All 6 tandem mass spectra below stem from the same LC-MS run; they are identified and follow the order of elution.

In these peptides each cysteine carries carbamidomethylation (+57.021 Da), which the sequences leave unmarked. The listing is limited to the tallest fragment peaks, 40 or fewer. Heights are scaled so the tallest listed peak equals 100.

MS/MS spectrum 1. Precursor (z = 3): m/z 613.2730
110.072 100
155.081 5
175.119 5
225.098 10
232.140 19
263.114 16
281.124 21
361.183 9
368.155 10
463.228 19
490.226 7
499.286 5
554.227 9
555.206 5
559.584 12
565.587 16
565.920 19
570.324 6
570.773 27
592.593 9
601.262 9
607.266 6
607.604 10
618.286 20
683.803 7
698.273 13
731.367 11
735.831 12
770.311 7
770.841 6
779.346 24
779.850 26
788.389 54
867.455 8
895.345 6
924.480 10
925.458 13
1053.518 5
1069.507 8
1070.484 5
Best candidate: [+42.0106]-THSSQDAGSHGIQEEGR (0.99)
Modifications: acetylation on the N-terminus
Mass error: -0.8 ppm
Intensity explained: 85%
Taxon: Mus musculus
Precursor neutral mass: 1836.797 Da
What each peak is: {"y1": 175.119, "y2": 232.140, "y3": 361.183, "y4": 490.226, "y5": 618.286, "y6": 731.367, "y7": 788.389, "y8(2+)": 463.228, "y10": 1069.507, "y11(2+)": 570.773, "y14(2+)": 735.831, "y15(2+)": 779.346, "y16(3+)": 565.587, "b2": 281.124, "b3": 368.155, "b6": 698.273, "b11(2+)": 554.227, "y5-NH3": 601.262, "y13-NH3(2+)": 683.803, "y15-NH3(2+)": 770.841, "b2-H2O": 263.114, "b9-H2O": 895.345, "prec-H2O(3+)": 607.266, "internal-HS": 225.098, "immonium H": 110.072, "y16(3+) 13C": 565.920, "prec-H2O(3+) 13C": 607.604, "y15(2+) 13C": 779.850}
Apparently also in the isolation window: ATEGPEAAGPTPK/2 at m/z 613.31, with y5 499.286, y6 570.324, y9 867.455, y10 924.480, y11 1053.518

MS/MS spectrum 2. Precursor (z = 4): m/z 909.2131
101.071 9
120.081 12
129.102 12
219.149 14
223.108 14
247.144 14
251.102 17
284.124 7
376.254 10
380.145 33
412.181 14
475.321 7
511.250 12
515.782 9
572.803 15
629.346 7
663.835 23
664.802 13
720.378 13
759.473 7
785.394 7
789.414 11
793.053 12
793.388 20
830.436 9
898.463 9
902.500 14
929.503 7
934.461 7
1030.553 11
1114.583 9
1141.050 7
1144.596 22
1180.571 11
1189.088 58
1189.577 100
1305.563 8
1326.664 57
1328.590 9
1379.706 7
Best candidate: VFLKGDELQNIPGEQVTEEQFTDEQGNIVTKK (0.90)
Modifications: none
Mass error: +0.6 ppm
Intensity explained: 49%
Taxon: Mus musculus
Precursor neutral mass: 3632.823 Da
What each peak is: {"y3": 376.254, "y4": 475.321, "y7": 759.473, "y12": 1379.706, "y21(2+)": 1189.088, "y21(3+)": 793.053, "b2": 247.144, "b7": 789.414, "b8": 902.500, "b9": 1030.553, "b9(2+)": 515.782, "b10": 1144.596, "b10(2+)": 572.803, "b11(2+)": 629.346, "y1-H2O": 129.102, "y10-NH3": 1114.583, "y21-NH3(2+)": 1180.571, "a2": 219.149, "internal-PGE": 284.124, "internal-PGEQ": 412.181, "internal-PGEQV": 511.250, "immonium Q": 101.071, "immonium F": 120.081, "y21(3+) 13C": 793.388}

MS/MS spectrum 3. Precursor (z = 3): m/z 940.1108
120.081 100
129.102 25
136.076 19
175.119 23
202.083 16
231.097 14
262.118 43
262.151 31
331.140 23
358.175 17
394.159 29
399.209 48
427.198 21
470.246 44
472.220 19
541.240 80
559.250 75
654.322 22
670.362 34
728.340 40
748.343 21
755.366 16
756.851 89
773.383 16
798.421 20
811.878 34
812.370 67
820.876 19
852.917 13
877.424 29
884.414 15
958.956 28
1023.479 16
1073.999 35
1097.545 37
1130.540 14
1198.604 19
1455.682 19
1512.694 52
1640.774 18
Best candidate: [-17.0265]-QVFNSLTEYIQGPCTGNQQSLAHSR (0.99)
Modifications: cyclisation to pyroglutamate on the N-terminus
Mass error: -1.2 ppm
Intensity explained: 91%
Taxon: Mus musculus
Precursor neutral mass: 2817.311 Da
What each peak is: {"y1": 175.119, "y2": 262.151, "y3": 399.209, "y4": 470.246, "y6": 670.362, "y7": 798.421, "y10": 1097.545, "y13": 1455.682, "y13(2+)": 728.340, "y14": 1512.694, "y14(2+)": 756.851, "y15(2+)": 820.876, "y16(2+)": 877.424, "y17(2+)": 958.956, "y18(2+)": 1023.479, "y19(2+)": 1073.999, "y20(2+)": 1130.540, "b3": 358.175, "b4": 472.220, "b5": 559.250, "b7": 773.383, "y14-NH3(2+)": 748.343, "y15-H2O(2+)": 811.878, "y15-NH3(2+)": 812.370, "b5-H2O": 541.240, "b6-H2O": 654.322, "b7-H2O": 755.366, "b8-H2O": 884.414, "internal-NS": 202.083, "internal-TE": 231.097, "internal-FN": 262.118, "internal-TEY": 394.159, "immonium F": 120.081, "immonium Y": 136.076}

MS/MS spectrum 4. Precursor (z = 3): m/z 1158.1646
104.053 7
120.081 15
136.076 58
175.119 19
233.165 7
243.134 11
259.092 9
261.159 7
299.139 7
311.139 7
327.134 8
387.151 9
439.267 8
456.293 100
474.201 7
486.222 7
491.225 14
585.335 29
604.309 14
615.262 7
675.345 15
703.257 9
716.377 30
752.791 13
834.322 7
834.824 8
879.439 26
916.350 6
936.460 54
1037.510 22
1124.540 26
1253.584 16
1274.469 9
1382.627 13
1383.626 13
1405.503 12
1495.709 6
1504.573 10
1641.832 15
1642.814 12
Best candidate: AGEEVEGDEDENMVYYFLEESTGYMEPALR (0.99)
Modifications: none
Mass error: +2.1 ppm
Intensity explained: 84%
Taxon: Mus musculus
Precursor neutral mass: 3471.472 Da
What each peak is: {"y1": 175.119, "y4": 456.293, "y5": 585.335, "y6": 716.377, "y7": 879.439, "y8": 936.460, "y9": 1037.510, "y10": 1124.540, "y11": 1253.584, "y12": 1382.627, "y13": 1495.709, "b4": 387.151, "b5": 486.222, "b6": 615.262, "b9": 916.350, "b12": 1274.469, "b13": 1405.503, "b14": 1504.573, "y4-NH3": 439.267, "internal-FL-CO": 233.165, "internal-LE": 243.134, "internal-EE": 259.092, "internal-FL": 261.159, "internal-YY-CO": 299.139, "internal-YF": 311.139, "internal-YY": 327.134, "internal-YYF": 474.201, "immonium M": 104.053, "immonium F": 120.081, "immonium Y": 136.076, "y12 13C": 1383.626}

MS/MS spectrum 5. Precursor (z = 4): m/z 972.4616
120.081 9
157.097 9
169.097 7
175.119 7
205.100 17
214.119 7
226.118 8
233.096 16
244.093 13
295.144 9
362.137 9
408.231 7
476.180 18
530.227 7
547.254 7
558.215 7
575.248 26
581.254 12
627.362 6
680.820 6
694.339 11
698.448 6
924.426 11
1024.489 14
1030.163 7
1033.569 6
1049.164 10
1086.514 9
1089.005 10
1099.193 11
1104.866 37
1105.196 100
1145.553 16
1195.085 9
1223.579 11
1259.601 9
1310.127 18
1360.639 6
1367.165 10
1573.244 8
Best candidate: TMENVPAGPEEITEVLESLENLMHHSEENPNQIR (0.90)
Modifications: none
Mass error: +0.6 ppm
Intensity explained: 78%
Taxon: Mus musculus
Precursor neutral mass: 3885.817 Da
What each peak is: {"y1": 175.119, "y5": 627.362, "y9": 1086.514, "y10": 1223.579, "y11": 1360.639, "y11(2+)": 680.820, "y15(2+)": 924.426, "y17(2+)": 1024.489, "y18(2+)": 1089.005, "y19(2+)": 1145.553, "y20(2+)": 1195.085, "y21(2+)": 1259.601, "y22(2+)": 1310.127, "y29(3+)": 1104.866, "b2": 233.096, "b3": 362.137, "b4": 476.180, "b5": 575.248, "a2": 205.100, "a5": 547.254, "internal-PA": 169.097, "internal-NV": 214.119, "internal-PAG": 226.118, "internal-EN": 244.093, "internal-PAGPEE": 581.254, "y29(3+) 13C": 1105.196}

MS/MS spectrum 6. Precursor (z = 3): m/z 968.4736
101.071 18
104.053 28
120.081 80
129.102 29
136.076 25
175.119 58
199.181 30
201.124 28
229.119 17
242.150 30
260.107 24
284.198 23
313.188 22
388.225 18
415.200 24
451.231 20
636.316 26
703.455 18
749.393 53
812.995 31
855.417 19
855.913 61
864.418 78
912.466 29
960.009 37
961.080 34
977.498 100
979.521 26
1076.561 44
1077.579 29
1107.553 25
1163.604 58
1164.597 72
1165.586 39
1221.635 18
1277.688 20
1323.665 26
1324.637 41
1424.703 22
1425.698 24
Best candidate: EVGFFQSIQALMQTCSVLDLNAFER (0.90)
Modifications: only the fixed ones
Mass error: -0.1 ppm
Intensity explained: 61%
Taxon: Mus musculus
Precursor neutral mass: 2902.399 Da
What each peak is: {"y1": 175.119, "y3": 451.231, "y5": 636.316, "y6": 749.393, "y7": 864.418, "y8": 977.498, "y9": 1076.561, "y10": 1163.604, "y12": 1424.703, "b2": 229.119, "b10": 1107.553, "b4-H2O": 415.200, "a2": 201.124, "internal-IQ": 242.150, "internal-MQ": 260.107, "internal-IQA": 313.188, "immonium Q": 101.071, "immonium M": 104.053, "immonium F": 120.081, "y10 13C": 1164.597, "y12 13C": 1425.698}

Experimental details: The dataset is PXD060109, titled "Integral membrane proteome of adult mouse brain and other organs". The specimen is from Mus musculus. Sample details: genotype: wild type; material: skeletal muscle; extract: integral membrane fraction (carbonate-extracted); time: adult. Protein cleavage by trypsin.